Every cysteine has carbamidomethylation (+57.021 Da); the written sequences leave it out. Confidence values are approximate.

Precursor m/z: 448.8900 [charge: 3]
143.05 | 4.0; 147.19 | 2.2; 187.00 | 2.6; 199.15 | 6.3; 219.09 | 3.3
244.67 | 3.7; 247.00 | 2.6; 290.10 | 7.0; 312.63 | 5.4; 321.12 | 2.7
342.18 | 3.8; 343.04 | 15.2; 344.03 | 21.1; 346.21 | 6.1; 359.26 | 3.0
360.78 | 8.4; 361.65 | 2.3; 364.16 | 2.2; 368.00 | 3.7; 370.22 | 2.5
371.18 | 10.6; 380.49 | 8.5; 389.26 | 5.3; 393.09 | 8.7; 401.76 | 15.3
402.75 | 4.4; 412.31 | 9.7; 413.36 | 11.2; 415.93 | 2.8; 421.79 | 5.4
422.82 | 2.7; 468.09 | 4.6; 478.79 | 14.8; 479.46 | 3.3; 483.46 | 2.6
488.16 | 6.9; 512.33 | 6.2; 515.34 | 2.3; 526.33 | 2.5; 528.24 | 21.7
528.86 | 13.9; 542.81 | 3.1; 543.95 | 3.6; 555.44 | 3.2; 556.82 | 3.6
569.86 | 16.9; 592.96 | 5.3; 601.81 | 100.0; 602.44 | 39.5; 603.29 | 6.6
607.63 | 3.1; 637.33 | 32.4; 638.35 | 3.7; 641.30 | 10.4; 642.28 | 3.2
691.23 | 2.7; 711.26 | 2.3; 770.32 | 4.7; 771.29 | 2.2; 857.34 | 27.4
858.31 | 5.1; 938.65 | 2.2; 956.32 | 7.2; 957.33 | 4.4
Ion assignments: y1 (147.19), y4 (512.33), y5 (641.30), y6 (770.32), y7 (857.34), y8++ (478.79), y9++ (528.24), y10++ (601.81), y10+++ (401.76), y11++ (637.33), b2 (143.05), b3 (290.10), b4 (389.26), b5 (488.16), b4-H2O (371.18), y5 isotope (642.28), y6 isotope (771.29), y7 isotope (858.31)
Candidate sequences:
  AAM[+15.9949]VVSEEDHLK 99%
Monoisotopic mass: 1343.6391 Da
Mass error: +6.7 ppm
Intensity explained: 50%
Backbone bonds with an ion: 9 of 11
From protein: Ryanodine receptor 2 (Ryr2, E9Q401)
Residues: 3329-3340
Species: Mus musculus
Precursor neutral mass: 1343.648 Da
Order not fixed by the main ion series: D9-L11

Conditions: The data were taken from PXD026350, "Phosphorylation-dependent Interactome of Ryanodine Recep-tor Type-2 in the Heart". The specimen is from Mus musculus. Experimental condition: material: heart ventricle lysate. Digestion was done with trypsin. MS2 spectra: CID, acquired on LTQ Orbitrap Discovery. Low-resolution MS/MS; allow 0.5 m/z on fragment masses.